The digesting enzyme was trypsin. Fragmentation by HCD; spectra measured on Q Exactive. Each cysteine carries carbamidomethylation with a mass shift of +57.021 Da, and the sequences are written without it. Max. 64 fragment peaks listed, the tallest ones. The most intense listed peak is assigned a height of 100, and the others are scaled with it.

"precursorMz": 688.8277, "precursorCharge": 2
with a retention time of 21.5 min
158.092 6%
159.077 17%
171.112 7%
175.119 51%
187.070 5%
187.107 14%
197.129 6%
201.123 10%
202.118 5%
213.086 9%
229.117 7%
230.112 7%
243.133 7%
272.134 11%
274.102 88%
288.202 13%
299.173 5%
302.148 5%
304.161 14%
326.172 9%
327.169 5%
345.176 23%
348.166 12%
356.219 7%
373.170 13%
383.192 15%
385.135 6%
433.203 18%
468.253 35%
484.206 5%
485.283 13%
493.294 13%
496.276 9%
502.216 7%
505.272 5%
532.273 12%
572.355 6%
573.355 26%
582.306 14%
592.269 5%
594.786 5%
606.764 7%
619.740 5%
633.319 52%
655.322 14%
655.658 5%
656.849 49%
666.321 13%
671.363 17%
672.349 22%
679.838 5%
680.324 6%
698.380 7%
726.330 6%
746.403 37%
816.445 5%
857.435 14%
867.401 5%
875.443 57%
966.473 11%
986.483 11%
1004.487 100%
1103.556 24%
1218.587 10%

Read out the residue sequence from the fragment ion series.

Precursor record: m/z 688.8277 | charge 2+ | neutral mass 1375.641 Da.

y ladder (C-terminus first), start = water + proton (19.018):
y1 175.119: +156.101 = R
y2 304.161: +129.042 = E
y3 433.203: +129.042 = E
y4 532.273: +99.070 = V
y5 633.319: +101.046 = T
y6 746.403: +113.084 = L/I
y7 875.443: +129.040 = E
y8 1004.487: +129.044 = E
y9 1103.556: +99.069 = V
y10 1218.587: +115.031 = D
MH+ exceeds the last y ion by 158.06, corresponding to tentatively A + S, or G + T, order unknown

Reading the b ions from the N-terminus, with a proton (1.007) as the start:
b2 159.077: +158.070 = tentatively A + S, or G + T, order unknown
b3 274.102: +115.025 = D
b4 373.170: +99.068 = V
b5 502.216: +129.046 = E

So far the sequence reads [gap 158.070]DVEELTVEER, with masses in place of the unread parts. Any L could be I.

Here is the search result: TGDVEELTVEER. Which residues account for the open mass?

Gap 158.070 -> TG (158.069)
The peptide's calculated mass is 1375.647 Da.

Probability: 0.99
Ions assigned: 158.092 (y1-NH3); 159.077 (b2); 175.119 (y1); 201.123 (int(TV)); 229.117 (int(VE)); 243.133 (int(EL)); 274.102 (b3); 304.161 (y2); 345.176 (a4); 373.170 (b4); 433.203 (y3); 484.206 (b5-H2O); 502.216 (b5); 532.273 (y4); 633.319 (y5); 726.330 (b7-H2O); 746.403 (y6); 857.435 (y7-H2O); 875.443 (y7); 986.483 (y8-H2O); 1004.487 (y8); 1103.556 (y9); 1218.587 (y10)